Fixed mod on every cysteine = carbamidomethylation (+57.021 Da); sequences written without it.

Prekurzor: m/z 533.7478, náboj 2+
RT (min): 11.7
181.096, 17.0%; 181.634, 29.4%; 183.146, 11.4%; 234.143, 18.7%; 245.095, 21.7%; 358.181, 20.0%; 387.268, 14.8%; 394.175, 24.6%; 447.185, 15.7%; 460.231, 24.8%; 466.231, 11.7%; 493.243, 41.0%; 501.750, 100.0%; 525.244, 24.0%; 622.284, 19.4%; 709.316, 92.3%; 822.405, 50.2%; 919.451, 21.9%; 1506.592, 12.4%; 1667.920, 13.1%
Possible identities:
* M(ox)PISEVCSK, very high, 99%
PTMs: oxidation on M1; Precursor mass error: -2.3 ppm; Explained intensity: 77%; Protein: SEH-associated protein 4 (SEA4, P38164); Protein's organism: Saccharomyces cerevisiae; Precursor neutral mass: 1065.481 Da; Stretches of unproven order: S8-K9
Ion assignments:
mz,ion
234.143,y2
394.175,y3
493.243,y4
622.284,y5
709.316,y6
822.405,y7
919.451,y8
460.231,y8^2
245.095,b2
358.181,b3
181.096,b2-64
501.750,prec-64^2

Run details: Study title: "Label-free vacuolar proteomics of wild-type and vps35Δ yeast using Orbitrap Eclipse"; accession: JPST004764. Species of origin: Saccharomyces cerevisiae. Conditions of this sample: strain: BY4741; material: isolated vacuoles; genotype: vps35 deletion; time: stationary phase. Protein cleavage by trypsin. Acquired on Orbitrap Eclipse with HCD.